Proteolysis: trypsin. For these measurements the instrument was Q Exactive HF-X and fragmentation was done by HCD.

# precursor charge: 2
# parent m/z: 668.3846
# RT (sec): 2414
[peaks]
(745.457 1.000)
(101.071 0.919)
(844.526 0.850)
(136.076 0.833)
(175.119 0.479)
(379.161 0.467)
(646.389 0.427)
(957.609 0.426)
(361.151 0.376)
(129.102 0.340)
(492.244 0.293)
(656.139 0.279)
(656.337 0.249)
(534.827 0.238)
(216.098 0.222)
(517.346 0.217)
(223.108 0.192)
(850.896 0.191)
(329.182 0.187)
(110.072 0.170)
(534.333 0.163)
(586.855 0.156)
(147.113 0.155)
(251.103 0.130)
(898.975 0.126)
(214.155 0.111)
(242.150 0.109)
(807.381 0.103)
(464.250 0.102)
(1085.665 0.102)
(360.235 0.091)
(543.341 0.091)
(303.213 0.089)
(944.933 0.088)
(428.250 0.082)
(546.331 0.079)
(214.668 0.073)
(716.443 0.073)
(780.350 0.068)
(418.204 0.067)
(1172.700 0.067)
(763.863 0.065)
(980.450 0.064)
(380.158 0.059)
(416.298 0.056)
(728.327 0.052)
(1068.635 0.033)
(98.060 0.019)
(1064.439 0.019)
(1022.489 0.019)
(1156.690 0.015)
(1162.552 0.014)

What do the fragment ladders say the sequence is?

Precursor record: m/z 668.3846 | charge 2+ | neutral mass 1334.755 Da.

y series, C-terminal residue first, counted from water plus a proton (19.018):
y1 147.113: +128.095 = K
y2 303.213: +156.100 = R
y3 416.298: +113.085 = L/I
y4 517.346: +101.048 = T
y5 646.389: +129.043 = E
y6 745.457: +99.068 = V
y7 844.526: +99.069 = V
y8 957.609: +113.083 = L/I
y9 1085.665: +128.056 = Q
y10 1172.700: +87.035 = S
Mass difference, last y ion to MH+: 163.06 = Y

The b series is read from the N-terminus and starts from a proton (1.007):
b2 251.103: +250.096 = maybe C + F, or S + Y; order not shown
b3 379.161: +128.058 = Q
b4 492.244: +113.083 = L/I

Calculated mass 1334.756 Da; matched peptide YSQLVVETIRK. The mass differences alone cannot distinguish L from I.

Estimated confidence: confident
Assignments:
147.113,y1
303.213,y2
416.298,y3
517.346,y4
646.389,y5
745.457,y6
844.526,y7
957.609,y8
1085.665,y9
543.341,y9²⁺
1172.700,y10
586.855,y10²⁺
251.103,b2
379.161,b3
492.244,b4
129.102,y1-H2O
1068.635,y9-NH3
534.333,y9-H2O²⁺
534.827,y9-NH3²⁺
361.151,b3-H2O
223.108,a2
464.250,a4
214.155,int(QL-CO)
216.098,int(SQ)
242.150,int(QL)
329.182,int(SQL)
428.250,int(SQLV)
101.071,immonium Q
136.076,immonium Y